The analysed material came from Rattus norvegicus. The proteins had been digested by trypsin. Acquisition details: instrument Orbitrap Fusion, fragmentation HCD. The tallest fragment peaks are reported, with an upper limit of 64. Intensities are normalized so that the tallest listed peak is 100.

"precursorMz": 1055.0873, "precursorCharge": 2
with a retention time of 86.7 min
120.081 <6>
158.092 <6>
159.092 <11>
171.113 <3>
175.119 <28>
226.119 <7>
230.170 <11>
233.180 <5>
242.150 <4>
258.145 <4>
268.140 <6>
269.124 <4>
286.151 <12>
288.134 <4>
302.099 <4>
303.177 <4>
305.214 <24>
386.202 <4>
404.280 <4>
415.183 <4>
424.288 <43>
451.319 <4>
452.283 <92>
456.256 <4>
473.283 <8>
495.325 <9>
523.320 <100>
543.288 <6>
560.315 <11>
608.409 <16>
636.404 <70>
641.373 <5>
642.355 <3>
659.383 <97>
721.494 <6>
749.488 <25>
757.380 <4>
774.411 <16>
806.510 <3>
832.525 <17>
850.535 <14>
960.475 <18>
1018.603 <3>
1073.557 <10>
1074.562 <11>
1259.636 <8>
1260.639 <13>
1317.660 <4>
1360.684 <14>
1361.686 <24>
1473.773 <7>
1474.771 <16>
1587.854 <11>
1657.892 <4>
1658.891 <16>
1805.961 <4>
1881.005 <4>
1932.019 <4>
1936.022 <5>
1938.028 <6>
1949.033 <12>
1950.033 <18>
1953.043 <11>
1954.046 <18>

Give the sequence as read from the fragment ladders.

Precursor at m/z 1055.0873 and 2+, hence neutral mass 2108.160 Da.

y ions: C-terminus first, starting mass water plus a proton (19.018):
y1 175.119: +156.101 = R
y2 303.177: +128.058 = Q
y4 473.283: +170.106 = a gap that may be A + V, or G + L/I (this step gives no order)
y5 560.315: +87.032 = S
y6 659.383: +99.068 = V
y7 774.411: +115.028 = D
y? 960.475: +186.064 = a gap that may be W, or A + D, or E + G (this step gives no order)
y? 1073.557: +113.082 = L/I
y? 1259.636: +186.079 = W
y? 1360.684: +101.048 = T
y? 1473.773: +113.089 = L/I
y? 1657.892: +184.119 = a gap that may be A + L/I (this step gives no order)
The last y ion falls 451.28 short of MH+, which corresponds to F with the terminal +304.21

b ladder (N-terminus first), start = proton (1.007):
b1 452.283: +451.276 = F with the terminal +304.21
b2 523.320: +71.037 = A
b3 636.404: +113.084 = L/I
b4 749.488: +113.084 = L/I
b5 850.535: +101.047 = T

From these steps alone: [TMTpro]-FALLTWL(186.064 Da)DVS(170.106 Da)QR. Read L as L or I.

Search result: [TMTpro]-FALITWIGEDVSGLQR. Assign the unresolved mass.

186.064 = GE (calculated 186.064)
170.106 = GL (calculated 170.106)
The peptide's calculated mass is 2108.159 Da.

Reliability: near certain, 99%
Ion assignments: 175.119 = y(1)+; 303.177 = y(2)+; 473.283 = y(4)+; 560.315 = y(5)+; 659.383 = y(6)+; 774.411 = y(7)+; 960.475 = y(9)+; 1073.557 = y(10)+; 1259.636 = y(11)+; 1360.684 = y(12)+; 1473.773 = y(13)+; 1657.892 = y(15)+; 452.283 = b(1)+; 523.320 = b(2)+; 636.404 = b(3)+; 749.488 = b(4)+; 850.535 = b(5)+; 158.092 = y(1)-NH3+; 286.151 = y(2)-NH3+; 456.256 = y(4)-NH3+; 543.288 = y(5)-NH3+; 641.373 = y(6)-H2O+; 642.355 = y(6)-NH3+; 757.380 = y(7)-NH3+; 832.525 = b(5)-H2O+; 1018.603 = b(6)-H2O+; 424.288 = a(1)+; 495.325 = a(2)+; 608.409 = a(3)+; 721.494 = a(4)+; 171.113 = internal-IG; 242.150 = internal-LQ; 258.145 = internal-SGL; 288.134 = internal-TW; 302.099 = internal-GED; 386.202 = internal-SGLQ; 415.183 = internal-IGED; 120.081 = imm. F; 159.092 = imm. W; 305.214 = intact tag; 1074.562 = y(10)+ iso1; 1260.639 = y(11)+ iso1